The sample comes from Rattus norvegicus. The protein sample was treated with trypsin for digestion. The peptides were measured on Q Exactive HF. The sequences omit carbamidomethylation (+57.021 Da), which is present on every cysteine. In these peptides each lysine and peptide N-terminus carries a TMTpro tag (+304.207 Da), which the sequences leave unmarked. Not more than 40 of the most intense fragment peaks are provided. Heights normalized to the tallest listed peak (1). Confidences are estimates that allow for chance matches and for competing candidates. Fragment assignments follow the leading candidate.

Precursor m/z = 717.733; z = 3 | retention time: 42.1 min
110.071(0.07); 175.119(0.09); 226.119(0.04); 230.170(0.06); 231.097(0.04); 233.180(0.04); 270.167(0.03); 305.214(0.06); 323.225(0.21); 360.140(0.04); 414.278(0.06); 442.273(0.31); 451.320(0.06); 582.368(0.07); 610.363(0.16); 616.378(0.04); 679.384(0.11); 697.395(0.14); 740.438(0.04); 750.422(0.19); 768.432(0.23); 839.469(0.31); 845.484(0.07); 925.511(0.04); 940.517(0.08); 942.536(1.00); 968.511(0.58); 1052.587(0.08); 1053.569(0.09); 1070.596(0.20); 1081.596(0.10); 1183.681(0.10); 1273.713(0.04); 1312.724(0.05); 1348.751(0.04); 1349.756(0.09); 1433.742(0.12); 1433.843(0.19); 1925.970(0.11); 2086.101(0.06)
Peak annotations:
175.119: y(1) +R
616.378: y(5)
845.484: y(7) +QT
942.536: y(8) +P
1070.596: y(9) +Q
1183.681: y(10) +I
1312.724: y(11) +E
442.273: b(1) +H
270.167: b(2)^2 +P
610.363: b(3) +A
697.395: b(4) +S
768.432: b(5) +A
839.469: b(6) +A
968.511: b(7) +E
1081.596: b(8) +I
925.511: y(8)-NH3
1052.587: y(9)-H2O
1053.569: y(9)-NH3
679.384: b(4)-H2O
750.422: b(5)-H2O
414.278: a(1)
582.368: a(3)
740.438: a(5)
940.517: a(7)
226.119: QP internal
110.071: immonium H
305.214: whole tag
Rank 1: HPASAAEIQPQTQVTLR (almost certain, 99%)
Calculated mass: 2150.1769 Da
Explained intensity: 80%
Backbone bonds with an ion: 12 of 16
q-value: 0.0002
From protein: Inactive tyrosine-protein kinase 7 (Ptk7, A0A8I6ALM9)
Position in protein: 142-158
Neutral mass: 2150.177 Da